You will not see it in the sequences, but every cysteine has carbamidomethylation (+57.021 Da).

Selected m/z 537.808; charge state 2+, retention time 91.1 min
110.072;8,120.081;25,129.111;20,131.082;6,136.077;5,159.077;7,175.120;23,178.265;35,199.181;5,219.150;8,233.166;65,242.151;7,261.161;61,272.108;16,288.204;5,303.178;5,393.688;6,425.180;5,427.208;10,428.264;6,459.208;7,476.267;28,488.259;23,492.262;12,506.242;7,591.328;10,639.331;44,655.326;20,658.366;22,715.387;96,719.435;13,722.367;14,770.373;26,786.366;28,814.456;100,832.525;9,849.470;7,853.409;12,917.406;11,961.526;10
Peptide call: LFVGGLGQGAR (firm, 99%)
Mods: none; Elemental formula: C48H79N15O13; Matched intensity: 52%; Bond coverage: 7 of 10; Protein match: Glycosyl hydrolase (Glycogen debranching) protein (glgXch, Q2K483); Protein positions: 57-67; Taxon: Rhizobium etli
Explained peaks:
imm F	120.081
y1	175.120
a2	233.166
b2	261.161
y3	303.178
y5	488.259
y7	658.366
y8	715.387
y9	814.456
y10	961.526
Probable co-eluting peptide: ASM[Oxidation]MYGLMR (2+, m/z 538.24): b2 159.077, y4 476.267, y5 639.331, y6 770.373, y7 917.406

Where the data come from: Taxonomy: Rhizobium etli CFN 42. Recorded for this sample: strain: CFN42; material: bacteroids from root nodules; setting: symbiosis with Phaseolus vulgaris; time: 18 days post-inoculation. Peptides were produced with trypsin as the protease. Run on LTQ, fragmented with HCD.